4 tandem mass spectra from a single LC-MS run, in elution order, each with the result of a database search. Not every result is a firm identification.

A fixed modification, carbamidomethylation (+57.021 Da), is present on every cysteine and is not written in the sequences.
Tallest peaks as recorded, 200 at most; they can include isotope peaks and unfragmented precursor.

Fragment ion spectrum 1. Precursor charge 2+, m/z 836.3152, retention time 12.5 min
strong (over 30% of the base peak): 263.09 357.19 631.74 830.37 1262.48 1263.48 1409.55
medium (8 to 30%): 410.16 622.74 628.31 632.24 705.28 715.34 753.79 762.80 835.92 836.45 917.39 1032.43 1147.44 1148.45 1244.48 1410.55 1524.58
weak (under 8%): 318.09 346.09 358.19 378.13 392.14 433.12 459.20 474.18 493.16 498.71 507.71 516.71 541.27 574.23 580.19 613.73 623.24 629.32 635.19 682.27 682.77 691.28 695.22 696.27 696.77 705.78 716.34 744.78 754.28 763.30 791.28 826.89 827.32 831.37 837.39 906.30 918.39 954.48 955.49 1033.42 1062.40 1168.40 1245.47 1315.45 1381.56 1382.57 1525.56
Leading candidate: AERPSSSDSDDDFDE (prob. 99%)
Elemental formula: C65H94N18O34
Theoretical neutral mass: 1670.6180 Da
Bond coverage: 11 of 14
Species: Myxococcus xanthus
Specificity: one end was not made by the enzyme
Peaks accounted for: 263.09 y2, 318.09 internal DSD, 346.09 internal DDD, 357.19 b3, 358.19 b3 13C, 378.13 internal DDF, 392.14 y3-H2O, 410.16 y3, 433.12 internal DSDD, 459.20 b9 2+, 474.18 internal PSSSD, 493.16 internal DDDF, 507.71 b10-H2O 2+, 516.71 b10 2+, 541.27 b5, 574.23 b11 2+, 622.74 b12-H2O 2+, 623.24 b12-H2O 2+ 13C, 628.31 b6, 631.74 b12 2+, 632.24 b12 2+ 13C, 696.27 b13-H2O 2+, 696.77 b13-H2O 2+ 13C, 705.28 b13 2+, 705.78 b13 2+ 13C, 715.34 b7, 716.34 b7 13C, 753.79 b14-H2O 2+, 754.28 b14-NH3 2+, 762.80 b14 2+, 763.30 b14 2+ 13C, 827.32 p-H2O 2+, 830.37 b8, 831.37 b8 13C, 917.39 b9, 1032.43 b10, 1147.44 b11, 1148.45 b11 13C, 1244.48 b12-H2O, 1245.47 b12-H2O 13C, 1262.48 b12, 1263.48 b12 13C, 1315.45 y12, 1381.56 a13, 1382.57 a13 13C, 1409.55 b13, 1410.55 b13 13C, 1524.58 b14

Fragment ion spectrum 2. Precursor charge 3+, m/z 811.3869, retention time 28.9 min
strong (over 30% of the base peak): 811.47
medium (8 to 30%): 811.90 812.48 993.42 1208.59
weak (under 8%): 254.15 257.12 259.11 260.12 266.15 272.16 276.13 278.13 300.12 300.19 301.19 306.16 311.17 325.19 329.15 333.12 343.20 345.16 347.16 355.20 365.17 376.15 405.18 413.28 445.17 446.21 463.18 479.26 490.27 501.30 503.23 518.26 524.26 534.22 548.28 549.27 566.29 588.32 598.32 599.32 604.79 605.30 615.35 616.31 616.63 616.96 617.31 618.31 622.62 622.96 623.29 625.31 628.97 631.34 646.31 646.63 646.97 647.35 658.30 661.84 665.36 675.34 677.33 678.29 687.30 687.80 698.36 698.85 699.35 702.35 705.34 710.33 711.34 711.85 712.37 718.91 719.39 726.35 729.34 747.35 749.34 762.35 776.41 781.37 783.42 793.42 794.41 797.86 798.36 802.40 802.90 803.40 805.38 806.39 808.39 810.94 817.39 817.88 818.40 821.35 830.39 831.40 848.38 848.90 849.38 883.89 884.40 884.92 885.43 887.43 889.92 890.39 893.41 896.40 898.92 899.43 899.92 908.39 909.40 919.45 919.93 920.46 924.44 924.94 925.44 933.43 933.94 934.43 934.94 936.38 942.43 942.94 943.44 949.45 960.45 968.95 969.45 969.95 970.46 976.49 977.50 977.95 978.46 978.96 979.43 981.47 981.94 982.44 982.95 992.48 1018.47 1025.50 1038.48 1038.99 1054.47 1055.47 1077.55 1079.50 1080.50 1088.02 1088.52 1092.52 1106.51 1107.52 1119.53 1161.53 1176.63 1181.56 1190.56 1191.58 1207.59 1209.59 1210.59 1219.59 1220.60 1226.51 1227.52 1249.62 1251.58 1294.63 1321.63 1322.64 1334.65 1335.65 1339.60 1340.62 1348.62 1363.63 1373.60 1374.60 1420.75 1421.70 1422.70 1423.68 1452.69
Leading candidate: VATACLMTKPGGFSPDYSALSTAS (prob. 99%)
Elemental formula: C105H166N26O36S2
Theoretical neutral mass: 2431.1399 Da
Bond coverage: 14 of 23
Species: Myxococcus xanthus
Specificity: one end was not made by the enzyme
Peaks accounted for: 254.15 b3-H2O, 260.12 y3-H2O, 272.16 b3, 278.13 y3, 300.12 internal SPD, 325.19 b4-H2O, 333.12 internal TAC, 343.20 b4, 345.16 internal ACL, 347.16 y4-H2O, 365.17 y4, 376.15 internal PDY, 446.21 internal TACL, 463.18 internal SPDY, 503.23 b5, 534.22 internal PDYSA, 616.31 b6, 702.35 b14-H2O 2+, 711.34 b14 2+, 729.34 b7-H2O, 747.35 b7, 781.37 y8-H2O, 805.38 p-H2O 3+, 808.39 b16-H2O 2+, 817.39 b16 2+, 830.39 b8-H2O, 831.40 b8-H2O 13C, 889.92 b17-H2O 2+, 896.40 y9-H2O, 898.92 b17 2+, 899.43 b17 2+ 13C, 899.92 b17 2+ 13C2, 933.43 b18-H2O 2+, 933.94 b18-NH3 2+, 934.43 b18-NH3 2+ 13C, 934.94 b18-NH3 2+ 13C2, 942.43 b18 2+, 942.94 b18 2+ 13C, 943.44 b18 2+ 13C2, 968.95 b19-H2O 2+, 969.45 b19-H2O 2+ 13C, 969.95 b19-H2O 2+ 13C2, 976.49 b9, 977.95 b19 2+, 1025.50 b20-H2O 2+, 1119.53 b22-H2O 2+, 1334.65 b13, 1335.65 b13 13C, 1421.70 b14, 1422.70 b14 13C

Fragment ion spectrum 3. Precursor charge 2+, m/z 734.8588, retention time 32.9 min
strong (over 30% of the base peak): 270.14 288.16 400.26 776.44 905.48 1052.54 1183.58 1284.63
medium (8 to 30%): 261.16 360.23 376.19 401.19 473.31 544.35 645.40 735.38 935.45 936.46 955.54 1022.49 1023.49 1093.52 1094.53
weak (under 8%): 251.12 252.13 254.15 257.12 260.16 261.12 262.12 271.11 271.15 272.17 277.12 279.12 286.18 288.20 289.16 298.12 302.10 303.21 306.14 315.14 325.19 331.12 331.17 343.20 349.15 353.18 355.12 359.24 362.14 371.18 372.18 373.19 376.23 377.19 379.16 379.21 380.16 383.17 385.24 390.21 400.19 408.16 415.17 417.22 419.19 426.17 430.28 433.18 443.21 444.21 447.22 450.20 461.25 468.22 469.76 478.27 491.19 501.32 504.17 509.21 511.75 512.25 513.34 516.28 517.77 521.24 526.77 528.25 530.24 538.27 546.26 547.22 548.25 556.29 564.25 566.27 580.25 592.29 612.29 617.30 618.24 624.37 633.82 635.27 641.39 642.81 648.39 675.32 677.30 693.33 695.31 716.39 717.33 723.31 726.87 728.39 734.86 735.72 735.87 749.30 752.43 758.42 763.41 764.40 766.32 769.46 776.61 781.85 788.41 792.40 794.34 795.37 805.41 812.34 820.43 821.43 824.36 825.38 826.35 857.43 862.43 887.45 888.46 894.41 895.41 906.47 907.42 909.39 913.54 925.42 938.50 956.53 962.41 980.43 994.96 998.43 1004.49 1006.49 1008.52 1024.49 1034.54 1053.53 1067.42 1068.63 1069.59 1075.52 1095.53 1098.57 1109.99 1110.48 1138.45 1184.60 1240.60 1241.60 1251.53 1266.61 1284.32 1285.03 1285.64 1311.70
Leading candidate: DLFASN[Deamidated]GDFAAALR (prob. 90%)
Elemental formula: C65H97N17O22
Theoretical neutral mass: 1467.6994 Da
Bond coverage: 11 of 13
Species: Myxococcus xanthus
Peaks accounted for: 288.20 y2, 359.24 y3, 376.19 b3, 377.19 b3 13C, 430.28 y4, 447.22 b4, 501.32 y5, 511.75 y10 2+, 538.27 y11-H2O 2+, 612.29 y12-NH3 2+, 648.39 y6, 734.86 p 2+, 763.41 y7, 820.43 y8, 821.43 y8 13C, 935.45 y9, 936.46 y9 13C, 1004.49 y10-H2O, 1022.49 y10, 1023.49 y10 13C, 1075.52 y11-H2O, 1093.52 y11, 1094.53 y11 13C, 1095.53 y11 13C2, 1110.48 b11, 1240.60 y12

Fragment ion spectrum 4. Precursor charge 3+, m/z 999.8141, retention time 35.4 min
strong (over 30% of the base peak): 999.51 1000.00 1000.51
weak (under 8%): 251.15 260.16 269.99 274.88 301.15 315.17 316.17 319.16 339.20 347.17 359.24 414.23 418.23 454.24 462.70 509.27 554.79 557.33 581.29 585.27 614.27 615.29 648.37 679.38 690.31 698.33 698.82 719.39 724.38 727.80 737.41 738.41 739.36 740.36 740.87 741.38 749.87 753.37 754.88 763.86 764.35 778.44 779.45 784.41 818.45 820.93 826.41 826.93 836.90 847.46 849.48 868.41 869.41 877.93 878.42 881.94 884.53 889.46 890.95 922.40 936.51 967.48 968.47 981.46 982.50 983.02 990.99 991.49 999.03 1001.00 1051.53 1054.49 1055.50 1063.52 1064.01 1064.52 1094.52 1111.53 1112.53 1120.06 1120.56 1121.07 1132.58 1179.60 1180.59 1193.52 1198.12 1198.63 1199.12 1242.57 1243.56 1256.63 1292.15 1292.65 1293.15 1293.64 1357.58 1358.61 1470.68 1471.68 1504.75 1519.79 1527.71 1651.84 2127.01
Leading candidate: IHSVIEVASDGAM[Oxidation]SIIDMGSVEGTYVN[Deamidated]GK as its M+1 isotope (prob. 75%)
Peaks accounted for: 251.15 b2, 301.15 y3-H2O, 319.16 y3, 418.23 y4, 554.79 b11 2+, 581.29 y5, 679.38 b6, 698.33 b14-H2O 2+, 739.36 y7, 740.36 y7 13C, 754.88 b15-H2O 2+, 778.44 b7, 779.45 b7 13C, 849.48 b8, 868.41 y8, 869.41 y8 13C, 877.93 b17 2+, 936.51 b9, 967.48 y9, 968.47 y9 13C, 1051.53 b10, 1111.53 y11, 1112.53 y11 13C, 1179.60 b12, 1242.57 y12, 1357.58 y13, 1470.68 y14, 1471.68 y14 13C

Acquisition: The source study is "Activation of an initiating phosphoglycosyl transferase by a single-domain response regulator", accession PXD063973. The biological material was derived from Myxococcus xanthus DK 1622. Protease for the digest: trypsin. Mass spectrometer Orbitrap Exploris 480, fragmentation HCD.